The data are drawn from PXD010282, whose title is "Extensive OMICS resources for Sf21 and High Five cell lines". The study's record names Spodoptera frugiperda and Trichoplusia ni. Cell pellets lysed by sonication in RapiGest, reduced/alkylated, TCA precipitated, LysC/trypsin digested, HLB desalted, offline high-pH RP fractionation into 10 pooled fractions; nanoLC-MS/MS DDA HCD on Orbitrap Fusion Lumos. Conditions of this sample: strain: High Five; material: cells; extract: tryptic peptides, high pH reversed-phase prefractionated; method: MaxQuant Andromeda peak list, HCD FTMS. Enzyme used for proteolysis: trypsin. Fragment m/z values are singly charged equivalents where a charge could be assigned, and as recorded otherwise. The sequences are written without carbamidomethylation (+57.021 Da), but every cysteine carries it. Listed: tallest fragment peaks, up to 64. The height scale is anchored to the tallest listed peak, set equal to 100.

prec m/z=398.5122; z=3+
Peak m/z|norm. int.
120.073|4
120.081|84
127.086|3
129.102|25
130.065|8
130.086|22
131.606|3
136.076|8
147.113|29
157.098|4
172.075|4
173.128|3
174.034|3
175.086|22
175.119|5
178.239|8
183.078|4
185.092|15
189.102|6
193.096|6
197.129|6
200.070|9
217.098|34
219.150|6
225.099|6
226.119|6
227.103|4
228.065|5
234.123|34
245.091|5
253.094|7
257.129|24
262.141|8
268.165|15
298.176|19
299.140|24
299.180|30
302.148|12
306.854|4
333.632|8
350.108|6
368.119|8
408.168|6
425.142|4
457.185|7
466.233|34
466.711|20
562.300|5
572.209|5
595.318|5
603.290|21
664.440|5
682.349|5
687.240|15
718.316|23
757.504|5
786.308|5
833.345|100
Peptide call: NFVDDHGFDK [confident]
Mods: none; Error: -0.1 ppm; Intensity explained: 56%; Backbone bonds with an ion: 7 of 9; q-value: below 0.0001; From protein: NOL1/NOP2/Sun domain family member 4 (LOC113499482, A0A7E5W576); Stretches of unproven order: N1-F2, G7-F8
Interpreted peaks: immonium F (120.081), y1-H2O (129.102), y1-NH3 (130.086), y1 (147.113), internal DH-CO (225.099), a2 (234.123), b2-NH3 (245.091), internal DH (253.094), y2 (262.141), y5 2+ (302.148), internal DDH (368.119), y7-H2O 2+ (408.168), internal DDHG (425.142), internal DHGF (457.185), y4 (466.233), y8 2+ (466.711), y5 (603.290), y6 (718.316), y7 (833.345)